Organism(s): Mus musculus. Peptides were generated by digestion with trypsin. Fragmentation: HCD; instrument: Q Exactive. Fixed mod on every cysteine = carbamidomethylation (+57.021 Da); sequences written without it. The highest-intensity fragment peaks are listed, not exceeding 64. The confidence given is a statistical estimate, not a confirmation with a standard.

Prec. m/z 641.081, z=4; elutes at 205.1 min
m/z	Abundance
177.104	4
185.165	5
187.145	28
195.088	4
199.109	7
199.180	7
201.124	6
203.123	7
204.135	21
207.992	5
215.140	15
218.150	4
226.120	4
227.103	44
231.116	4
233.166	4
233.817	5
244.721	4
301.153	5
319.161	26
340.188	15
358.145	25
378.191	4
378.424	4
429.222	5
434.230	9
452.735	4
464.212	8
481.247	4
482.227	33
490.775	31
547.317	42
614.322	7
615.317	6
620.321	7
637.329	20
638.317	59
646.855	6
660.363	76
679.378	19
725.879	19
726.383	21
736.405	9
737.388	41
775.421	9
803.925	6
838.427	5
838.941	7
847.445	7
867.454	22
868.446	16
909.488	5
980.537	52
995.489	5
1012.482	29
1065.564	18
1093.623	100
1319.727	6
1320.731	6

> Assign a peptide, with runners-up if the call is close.
THLRDMIILPEMVGSMVGVYN[Deamidated]GK (confidence 0.98)

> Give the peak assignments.
199.109 int PE-CO
203.123 int MV-CO
204.135 y2+
227.103 int PE
231.116 int MV
301.153 y3-H2O+
319.161 y3+
340.188 int LPE
358.145 int PEM
434.230 b7++
482.227 y4+
490.775 b8++
547.317 b9++
638.317 y6+
660.363 b11++
725.879 b12++
726.383 b12++ M+1
737.388 y7+
775.421 b13++
803.925 b14++
838.941 b15-NH3++
847.445 b15++
867.454 b7+
980.537 b8+
1012.482 y10+
1093.623 b9+
1319.727 b11+
1320.731 b11+ M+1

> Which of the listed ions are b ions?
b7, b8, b9, b11, b12, b13, b14 and b15.

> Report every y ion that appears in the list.
y2, y3, y4, y6, y7 and y10.